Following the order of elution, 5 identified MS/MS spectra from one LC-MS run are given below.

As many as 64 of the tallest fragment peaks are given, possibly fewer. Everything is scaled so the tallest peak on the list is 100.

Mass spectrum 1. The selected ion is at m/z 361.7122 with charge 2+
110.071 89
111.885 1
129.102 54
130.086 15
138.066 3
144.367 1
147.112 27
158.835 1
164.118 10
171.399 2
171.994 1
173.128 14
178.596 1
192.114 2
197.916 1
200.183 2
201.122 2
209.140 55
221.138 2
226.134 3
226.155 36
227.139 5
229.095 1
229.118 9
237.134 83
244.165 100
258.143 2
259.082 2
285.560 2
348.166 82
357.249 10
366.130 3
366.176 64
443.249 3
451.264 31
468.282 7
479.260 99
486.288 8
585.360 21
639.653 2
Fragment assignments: 147.11 y(1); 244.17 y(2); 357.25 y(3); 486.29 y(4); 585.36 y(5); 237.13 b(2); 366.18 b(3); 479.26 b(4); 129.10 y(1)-18; 130.09 y(1)-17; 226.16 y(2)-18; 227.14 y(2)-17; 468.28 y(4)-18; 348.17 b(3)-18; 209.14 a(2); 451.26 a(4); 201.12 int VE-28; 229.12 int VE; 110.07 Imm-H
Proposed peptides:
#1 HVEIPK (near certain)

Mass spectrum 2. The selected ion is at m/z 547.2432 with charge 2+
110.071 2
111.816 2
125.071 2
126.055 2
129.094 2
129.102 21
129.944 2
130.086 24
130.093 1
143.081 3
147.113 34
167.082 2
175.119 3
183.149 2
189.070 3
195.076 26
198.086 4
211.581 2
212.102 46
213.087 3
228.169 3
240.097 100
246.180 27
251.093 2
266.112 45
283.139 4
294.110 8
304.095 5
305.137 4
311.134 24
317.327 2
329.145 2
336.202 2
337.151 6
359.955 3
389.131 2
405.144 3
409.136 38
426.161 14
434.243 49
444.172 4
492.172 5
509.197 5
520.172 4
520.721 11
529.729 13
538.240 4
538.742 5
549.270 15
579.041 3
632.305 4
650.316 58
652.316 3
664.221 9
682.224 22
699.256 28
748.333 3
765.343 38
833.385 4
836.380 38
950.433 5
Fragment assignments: 147.11 y(1); 246.18 y(2); 434.24 y(4); 549.27 y(5); 650.32 y(6); 765.34 y(7); 836.38 y(8); 329.15 b(3); 444.17 b(4); 129.10 y(1)-18; 130.09 y(1)-17; 228.17 y(2)-18; 632.31 y(6)-18; 240.10 b(2)-18; 311.13 b(3)-18; 426.16 b(4)-18; 699.26 b(7)-18; 538.24 p-18(2+); 189.07 int GM; 304.10 int DGM; 389.13 int DTDG; 405.14 int TDGM; 538.74 p-18(2+) 13C
Proposed peptides:
#1 [+42.0106]-TNADTDGMVK (near certain)

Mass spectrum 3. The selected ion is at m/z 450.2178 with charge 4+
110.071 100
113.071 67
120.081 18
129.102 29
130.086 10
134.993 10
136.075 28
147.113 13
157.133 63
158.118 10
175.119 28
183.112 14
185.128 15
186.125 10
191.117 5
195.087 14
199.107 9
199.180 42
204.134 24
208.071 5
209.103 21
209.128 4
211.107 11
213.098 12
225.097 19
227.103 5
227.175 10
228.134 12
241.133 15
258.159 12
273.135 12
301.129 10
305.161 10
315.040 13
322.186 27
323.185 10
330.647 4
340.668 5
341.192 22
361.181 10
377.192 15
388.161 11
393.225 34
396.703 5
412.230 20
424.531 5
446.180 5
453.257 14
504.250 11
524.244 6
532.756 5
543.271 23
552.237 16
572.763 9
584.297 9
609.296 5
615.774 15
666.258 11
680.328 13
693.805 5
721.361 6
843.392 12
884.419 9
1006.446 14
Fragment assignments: 147.11 y(1); 204.13 y(2); 341.19 y(3); 412.23 y(4); 543.27 y(5); 680.33 y(6); 340.67 y(6)(2+); 843.39 y(7); 1006.45 y(8); 615.77 y(10)(2+); 396.70 b(7)(2+); 129.10 y(1)-18; 130.09 y(1)-17; 186.13 y(2)-18; 323.19 y(3)-18; 209.13 b(2)-18; 388.16 int SHY; 110.07 Imm-H; 136.08 Imm-Y
Proposed peptides:
#1 [+42.0106]-ALLNNSHYYHMAHGK (near certain)

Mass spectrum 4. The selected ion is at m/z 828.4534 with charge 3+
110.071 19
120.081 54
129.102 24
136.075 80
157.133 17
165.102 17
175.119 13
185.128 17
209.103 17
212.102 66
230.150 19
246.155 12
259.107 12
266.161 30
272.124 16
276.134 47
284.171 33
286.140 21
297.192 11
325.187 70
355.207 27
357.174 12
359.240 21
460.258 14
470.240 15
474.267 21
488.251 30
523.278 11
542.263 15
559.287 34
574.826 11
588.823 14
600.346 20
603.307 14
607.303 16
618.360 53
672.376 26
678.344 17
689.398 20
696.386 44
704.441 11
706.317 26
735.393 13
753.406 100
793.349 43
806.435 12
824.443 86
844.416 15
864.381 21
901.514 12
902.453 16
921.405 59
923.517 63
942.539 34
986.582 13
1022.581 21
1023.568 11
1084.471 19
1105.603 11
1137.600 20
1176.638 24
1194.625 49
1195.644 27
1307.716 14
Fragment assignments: 284.17 y(2); 355.21 y(3); 696.39 y(6); 753.41 y(7); 824.44 y(8); 923.52 y(9); 1022.58 y(10); 1137.60 y(11); 1194.63 y(12); 1307.72 y(13); 276.13 b(2); 618.36 b(5); 942.54 b(8); 1105.60 b(9); 1176.64 b(10); 588.82 b(10)(2+); 129.10 y(1)-18; 266.16 y(2)-18; 259.11 b(2)-17; 488.25 b(4)-17; 600.35 b(5)-18; 157.13 int AI-28; 185.13 int AI; 209.10 int AH; 212.10 int PN; 230.15 int TK; 272.12 int GDV; 286.14 int IGD; 325.19 int IPN; 357.17 int AIGD; 559.29 int PNIYA; 110.07 Imm-H; 120.08 Imm-F; 136.08 Imm-Y
Proposed peptides:
#1 FQTKIPNIYAIGDVVAGPMLAHK (near certain)

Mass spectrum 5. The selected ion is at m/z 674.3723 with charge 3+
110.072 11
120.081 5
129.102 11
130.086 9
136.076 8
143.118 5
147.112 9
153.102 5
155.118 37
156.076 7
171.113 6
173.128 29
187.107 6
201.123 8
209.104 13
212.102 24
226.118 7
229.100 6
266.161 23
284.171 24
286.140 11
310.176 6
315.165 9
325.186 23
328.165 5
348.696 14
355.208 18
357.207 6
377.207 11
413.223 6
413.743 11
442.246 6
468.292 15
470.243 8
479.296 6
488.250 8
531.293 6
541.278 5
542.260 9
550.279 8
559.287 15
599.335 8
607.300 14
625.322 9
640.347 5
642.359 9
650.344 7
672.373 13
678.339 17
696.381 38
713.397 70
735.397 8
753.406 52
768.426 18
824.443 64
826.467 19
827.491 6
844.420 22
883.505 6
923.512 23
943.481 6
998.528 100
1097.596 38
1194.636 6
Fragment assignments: 147.11 y(1); 284.17 y(2); 355.21 y(3); 468.29 y(4); 599.34 y(5); 696.38 y(6); 348.70 y(6)(2+); 753.41 y(7); 377.21 y(7)(2+); 824.44 y(8); 923.51 y(9); 1194.64 y(12); 129.10 y(1)-18; 130.09 y(1)-17; 266.16 y(2)-18; 226.12 int AGP; 286.14 int IGD; 325.19 int PNI; 413.22 int PMLA; 488.25 int PNIY; 550.28 int PMLAH; 559.29 int PNIYA; 672.37 int PNIYAI; 110.07 Imm-H; 136.08 Imm-Y
Proposed peptides:
#1 [+42.0106]-IPNIYAIGDVVAGPMLAHK (very likely)

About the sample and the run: Origin (species): Homo sapiens. Peptides were generated by digestion with trypsin. These are HCD spectra.